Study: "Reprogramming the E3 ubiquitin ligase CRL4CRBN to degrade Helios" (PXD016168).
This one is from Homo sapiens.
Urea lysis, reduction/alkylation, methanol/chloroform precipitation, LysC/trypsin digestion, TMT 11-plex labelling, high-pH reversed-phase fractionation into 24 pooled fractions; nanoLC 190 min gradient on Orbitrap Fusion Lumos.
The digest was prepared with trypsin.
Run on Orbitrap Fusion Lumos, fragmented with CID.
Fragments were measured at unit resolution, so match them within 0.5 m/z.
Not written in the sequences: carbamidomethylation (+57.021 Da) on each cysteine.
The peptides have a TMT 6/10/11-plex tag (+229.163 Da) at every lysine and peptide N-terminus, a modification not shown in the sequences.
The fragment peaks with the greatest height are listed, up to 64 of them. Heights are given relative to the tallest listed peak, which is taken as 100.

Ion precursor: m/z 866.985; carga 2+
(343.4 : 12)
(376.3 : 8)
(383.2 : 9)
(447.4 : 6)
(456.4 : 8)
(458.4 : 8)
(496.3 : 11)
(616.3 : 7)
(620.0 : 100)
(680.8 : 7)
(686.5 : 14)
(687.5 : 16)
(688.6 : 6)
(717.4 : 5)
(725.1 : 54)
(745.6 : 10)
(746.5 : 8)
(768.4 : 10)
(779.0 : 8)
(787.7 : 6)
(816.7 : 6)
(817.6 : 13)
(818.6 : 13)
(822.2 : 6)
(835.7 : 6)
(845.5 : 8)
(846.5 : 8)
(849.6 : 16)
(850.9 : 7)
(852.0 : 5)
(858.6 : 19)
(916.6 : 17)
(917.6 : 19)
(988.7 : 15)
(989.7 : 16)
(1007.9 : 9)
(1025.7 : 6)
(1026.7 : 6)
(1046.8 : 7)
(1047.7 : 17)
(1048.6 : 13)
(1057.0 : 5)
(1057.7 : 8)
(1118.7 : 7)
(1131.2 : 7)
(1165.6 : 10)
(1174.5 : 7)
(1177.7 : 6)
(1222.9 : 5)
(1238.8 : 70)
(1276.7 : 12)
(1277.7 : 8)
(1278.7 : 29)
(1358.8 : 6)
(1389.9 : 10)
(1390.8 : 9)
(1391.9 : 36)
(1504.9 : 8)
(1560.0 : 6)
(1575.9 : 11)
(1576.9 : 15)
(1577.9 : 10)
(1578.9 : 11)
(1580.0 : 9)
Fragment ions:
458.4 y4
817.6 y7 +PYV
988.7 y9 +GN
1277.7 y11 +CE
1390.8 y12 +I
343.4 b1 +L
456.4 b2 +I
616.3 b3 +C
745.6 b4 +E
916.6 b6 +GN
717.4 a4
First choice: LICEGNPYVLGIR, highly likely
PTMs: only the fixed ones
Elemental formula: C75[13C]4H130N19[15N]O21S
Monoisotopic mass: 1731.9545 Da
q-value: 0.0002
From protein: Pyridine nucleotide-disulfide oxidoreductase domain-containing protein 1 (PYROXD1, Q8WU10)
Species: Homo sapiens
Observed mass: 1731.955 Da